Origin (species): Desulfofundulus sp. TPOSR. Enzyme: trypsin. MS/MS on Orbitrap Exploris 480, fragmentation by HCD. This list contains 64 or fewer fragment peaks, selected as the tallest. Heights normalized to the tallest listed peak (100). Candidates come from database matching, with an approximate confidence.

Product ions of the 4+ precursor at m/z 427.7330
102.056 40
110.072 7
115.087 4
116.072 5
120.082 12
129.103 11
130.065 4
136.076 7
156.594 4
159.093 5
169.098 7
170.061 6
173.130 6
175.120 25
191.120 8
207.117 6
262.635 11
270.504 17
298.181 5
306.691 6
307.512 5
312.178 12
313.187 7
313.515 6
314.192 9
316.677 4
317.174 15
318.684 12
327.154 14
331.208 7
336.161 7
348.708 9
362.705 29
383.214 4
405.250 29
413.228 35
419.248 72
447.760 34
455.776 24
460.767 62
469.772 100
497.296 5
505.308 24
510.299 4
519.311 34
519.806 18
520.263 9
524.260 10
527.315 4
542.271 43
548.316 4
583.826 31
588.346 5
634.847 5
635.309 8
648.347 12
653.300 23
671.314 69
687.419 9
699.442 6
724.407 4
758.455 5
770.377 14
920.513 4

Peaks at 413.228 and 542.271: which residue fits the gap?
The two peaks differ by 129.043; this matches glutamate (E), residue mass 129.043.

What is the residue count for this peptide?
Length: 14 residues.

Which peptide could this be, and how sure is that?
- RRPAGWLTVEETHR, near certain, 99%

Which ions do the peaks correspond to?
102.056 E immonium, 110.072 H immonium, 156.594 y(2)^2, 159.093 W immonium, 169.098 internal PA, 175.120 y(1), 207.117 y(3)^2, 262.635 y(4)-H2O^2, 312.178 y(2), 313.515 b(8)^3, 327.154 y(5)-H2O^2, 336.161 y(5)^2, 362.705 b(6)^2, 413.228 y(3), 419.248 b(7)^2, 460.767 b(8)-H2O^2, 469.772 b(8)^2, 510.299 b(9)-H2O^2, 519.311 b(9)^2, 524.260 y(4)-H2O, 542.271 y(4), 583.826 b(10)^2, 648.347 b(11)^2, 653.300 y(5)-H2O, 671.314 y(5), 724.407 b(6), 770.377 y(6), 920.513 b(8)-H2O

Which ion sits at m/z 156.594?
m/z 156.594 represents y(2)^2, namely the last 2 residues (HR), charge 2+.